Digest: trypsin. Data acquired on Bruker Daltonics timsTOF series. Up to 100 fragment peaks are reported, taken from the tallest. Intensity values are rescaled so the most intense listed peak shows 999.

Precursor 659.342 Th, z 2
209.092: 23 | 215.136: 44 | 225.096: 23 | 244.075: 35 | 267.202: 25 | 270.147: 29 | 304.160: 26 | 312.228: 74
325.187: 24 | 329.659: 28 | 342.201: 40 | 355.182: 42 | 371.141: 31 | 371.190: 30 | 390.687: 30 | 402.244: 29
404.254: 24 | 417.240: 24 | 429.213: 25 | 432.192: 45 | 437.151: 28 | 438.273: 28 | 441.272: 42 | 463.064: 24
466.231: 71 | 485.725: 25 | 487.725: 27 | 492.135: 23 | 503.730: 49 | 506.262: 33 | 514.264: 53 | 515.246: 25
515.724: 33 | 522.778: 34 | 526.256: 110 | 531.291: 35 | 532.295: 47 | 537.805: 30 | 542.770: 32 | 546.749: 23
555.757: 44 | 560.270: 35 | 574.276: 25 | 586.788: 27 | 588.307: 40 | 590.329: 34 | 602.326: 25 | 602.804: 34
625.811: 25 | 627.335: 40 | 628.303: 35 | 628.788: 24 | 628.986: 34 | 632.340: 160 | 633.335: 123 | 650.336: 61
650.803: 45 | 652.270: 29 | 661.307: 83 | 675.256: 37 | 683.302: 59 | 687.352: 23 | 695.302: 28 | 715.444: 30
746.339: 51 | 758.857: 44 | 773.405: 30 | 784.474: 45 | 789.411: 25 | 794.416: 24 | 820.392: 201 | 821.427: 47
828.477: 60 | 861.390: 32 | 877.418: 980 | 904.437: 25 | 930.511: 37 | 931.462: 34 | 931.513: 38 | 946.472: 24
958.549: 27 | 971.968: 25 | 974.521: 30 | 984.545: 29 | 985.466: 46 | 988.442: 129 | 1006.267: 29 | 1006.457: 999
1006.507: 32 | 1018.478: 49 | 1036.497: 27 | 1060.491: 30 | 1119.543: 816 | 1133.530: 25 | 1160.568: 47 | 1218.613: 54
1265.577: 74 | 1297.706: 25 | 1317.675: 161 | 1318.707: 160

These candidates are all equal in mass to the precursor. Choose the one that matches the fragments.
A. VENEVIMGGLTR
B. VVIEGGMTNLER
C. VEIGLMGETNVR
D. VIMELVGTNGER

B, that is, VVIEGGMTNLER.

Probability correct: 99%
Peak labels:
y_9: 1006.46
y_8: 877.42
y_10: 1119.54
y_7: 820.39
precursor: 1317.68
y_5: 632.34
y_9-H2O: 988.44
b_3: 312.23
precursor-H2O²⁺: 650.34
y_11: 1218.61
y_4-NH3: 514.26
y_6-NH3: 746.34
y_9²⁺: 503.73
b_4: 441.27
internal-VIE: 342.20
y_10²⁺: 560.27
y_4: 531.29
y_2: 304.16
y_3: 417.24